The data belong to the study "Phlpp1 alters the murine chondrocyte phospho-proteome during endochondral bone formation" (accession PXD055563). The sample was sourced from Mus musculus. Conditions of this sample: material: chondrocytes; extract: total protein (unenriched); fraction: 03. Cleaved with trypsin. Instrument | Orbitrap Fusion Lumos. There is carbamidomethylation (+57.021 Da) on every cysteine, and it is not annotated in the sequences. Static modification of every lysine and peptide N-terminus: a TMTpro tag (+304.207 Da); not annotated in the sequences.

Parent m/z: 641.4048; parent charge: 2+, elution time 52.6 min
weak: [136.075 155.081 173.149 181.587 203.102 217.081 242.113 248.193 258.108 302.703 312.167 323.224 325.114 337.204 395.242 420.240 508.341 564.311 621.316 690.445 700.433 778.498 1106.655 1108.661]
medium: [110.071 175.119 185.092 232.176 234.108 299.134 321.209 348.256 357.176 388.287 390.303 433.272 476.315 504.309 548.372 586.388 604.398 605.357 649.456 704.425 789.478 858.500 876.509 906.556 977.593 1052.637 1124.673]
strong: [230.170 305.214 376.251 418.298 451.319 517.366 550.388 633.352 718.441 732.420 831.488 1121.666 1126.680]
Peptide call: AGAEVVK (99%)
Modified residues: only the fixed ones
Elemental formula: C45[13C]14H102N10[15N]4O16
Error: +0.1 ppm
Matched intensity: 45%
Bond coverage: 6 of 6
From protein: Tyrosine--tRNA ligase, cytoplasmic (Yars1, Q91WQ3)
Organism: Mus musculus
Order taken from the database: none
Ion assignments:
- 633.352: b4
- 451.319: y1
- 305.214: intact tag
- 732.420: b5
- 550.388: y2
- 831.488: b6
- 376.251: b1
- 504.309: b3
- 348.256: a1
- 433.272: b2
- 649.456: y3
- 906.556: y6
- 704.425: a5
- 605.357: a4
- 476.315: a3
- 357.176: internal GAEV
- 778.498: y4
- 258.108: internal GAE